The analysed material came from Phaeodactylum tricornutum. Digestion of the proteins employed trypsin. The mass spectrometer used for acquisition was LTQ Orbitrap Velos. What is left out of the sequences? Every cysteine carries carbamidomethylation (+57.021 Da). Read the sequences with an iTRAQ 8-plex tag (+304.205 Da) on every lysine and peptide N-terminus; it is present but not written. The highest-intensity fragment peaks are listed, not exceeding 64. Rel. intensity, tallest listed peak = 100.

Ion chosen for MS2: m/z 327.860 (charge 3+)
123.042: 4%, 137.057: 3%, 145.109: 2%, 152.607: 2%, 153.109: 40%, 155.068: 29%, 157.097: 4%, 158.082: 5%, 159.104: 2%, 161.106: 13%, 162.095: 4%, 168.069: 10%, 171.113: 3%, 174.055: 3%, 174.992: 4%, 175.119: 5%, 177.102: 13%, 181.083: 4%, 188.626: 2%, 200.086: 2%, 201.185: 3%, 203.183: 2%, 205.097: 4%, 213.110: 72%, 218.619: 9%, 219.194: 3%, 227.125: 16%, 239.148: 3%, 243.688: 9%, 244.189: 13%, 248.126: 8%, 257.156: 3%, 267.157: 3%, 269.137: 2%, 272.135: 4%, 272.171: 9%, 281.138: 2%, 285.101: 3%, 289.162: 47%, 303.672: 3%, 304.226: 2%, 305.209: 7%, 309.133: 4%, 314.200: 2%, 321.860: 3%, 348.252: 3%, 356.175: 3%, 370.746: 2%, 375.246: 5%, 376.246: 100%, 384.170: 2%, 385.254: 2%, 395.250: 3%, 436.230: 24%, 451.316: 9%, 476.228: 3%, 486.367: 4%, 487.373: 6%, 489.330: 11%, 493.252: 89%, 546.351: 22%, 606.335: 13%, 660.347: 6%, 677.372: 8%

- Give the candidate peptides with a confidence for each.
  ALGFGGR
Estimated confidence: 0.90

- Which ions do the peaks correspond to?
  internal LG (171.11), y1 (175.12), internal GF-CO (177.10), internal GF (205.10), y4++ (218.62), y3-NH3 (272.14), y3 (289.16), y6++ (303.67), precursor-H2O+++ (321.86), a1 (348.25), b1 (376.25), y4 (436.23), y5-NH3 (476.23), b2 (489.33), y5 (493.25), b3 (546.35), y6 (606.34)

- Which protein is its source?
  Phosphoribosylformylglycinamidine cyclo-ligase (PHATRDRAFT_47067, B7G2B9), residues 98 to 104; it is shared, with other genes numbering 1.

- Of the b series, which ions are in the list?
  b1, b2 and b3.

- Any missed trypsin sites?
  Zero.